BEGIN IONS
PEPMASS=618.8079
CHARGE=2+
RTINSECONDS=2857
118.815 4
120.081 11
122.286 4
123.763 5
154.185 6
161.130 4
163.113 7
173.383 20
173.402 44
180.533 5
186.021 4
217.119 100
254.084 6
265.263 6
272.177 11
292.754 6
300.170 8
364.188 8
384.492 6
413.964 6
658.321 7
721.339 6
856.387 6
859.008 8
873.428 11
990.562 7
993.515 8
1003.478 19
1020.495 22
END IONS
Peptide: WLGGMLTNFPT
Match probability: 65%
Observed mass: 1235.601 Da
Fragment annotation: y2 +PT at 217.12, y3 +F at 364.19, b2 +WL at 300.17, b8 at 873.43, b9 +F at 1020.50, b9-NH3 at 1003.48, a2 at 272.18, immonium F at 120.08

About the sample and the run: In terms of species, the sample is from Ferrimicrobium acidiphilum DSM 19497. Sample conditions: run type: fraction series; strain: DSM 19497; material: cells; fraction: basic reverse phase fraction 05. Proteins were proteolysed with trypsin. Instrument used: Orbitrap Fusion. Fragmentation used: HCD.